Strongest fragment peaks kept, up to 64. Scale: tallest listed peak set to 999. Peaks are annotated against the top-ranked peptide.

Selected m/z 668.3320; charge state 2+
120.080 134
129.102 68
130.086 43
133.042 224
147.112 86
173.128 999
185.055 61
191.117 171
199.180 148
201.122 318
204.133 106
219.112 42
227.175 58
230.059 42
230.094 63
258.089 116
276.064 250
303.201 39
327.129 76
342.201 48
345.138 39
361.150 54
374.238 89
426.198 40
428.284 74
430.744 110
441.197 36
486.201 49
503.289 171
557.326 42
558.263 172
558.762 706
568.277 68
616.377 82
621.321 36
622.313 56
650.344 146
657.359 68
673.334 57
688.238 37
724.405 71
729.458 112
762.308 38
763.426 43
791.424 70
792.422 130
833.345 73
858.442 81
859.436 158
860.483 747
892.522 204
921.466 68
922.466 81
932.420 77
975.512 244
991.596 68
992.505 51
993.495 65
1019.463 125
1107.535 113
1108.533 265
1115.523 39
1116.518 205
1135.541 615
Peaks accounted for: y1 +K (147.112), y2 +G (204.133), y3 +V (303.201), y4 +A (374.238), y6 +FE (650.344), y7 +L (763.426), y8 +P (860.483), y8++ (430.744), y9 +D (975.512), y10 +C(+57.02) (1135.541), y10++ (568.277), b2 +TV (201.122), b3 +C(+57.02) (361.150), y1-H2O (129.102), y1-NH3 (130.086), a2 (173.128), C(+57.02)D internal (276.064), C(+57.02)DPL internal (486.201), PLFEAV internal (657.359), F immonium (120.080), C(cam) immonium (133.042)
Proposed sequence: TVC(+57.02)DPLFEAVGK
Certainty: 99%
PTMs: carbamidomethylation on C3 | Chemical formula: C59H94N14O19S | Explained intensity: 50% | Cleavages seen: 9 of 11 | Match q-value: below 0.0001 | Source protein: Caveolin-1 (CAV1, Q03135) | Location: 154-165 | Species: Homo sapiens | Peptide ends: one end was not made by the enzyme | Order not fixed by the main ion series: T1-V2, F7-E8

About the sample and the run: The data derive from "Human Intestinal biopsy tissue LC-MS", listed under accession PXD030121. Sample origin: Homo sapiens. Experimental condition: material: colon biopsy tissue; clinical group: severe ulcerative colitis; treatment: none (no infliximab history). Cleavage enzyme: trypsin. Tandem mass spectra were obtained on Orbitrap Exploris 480 by means of HCD fragmentation.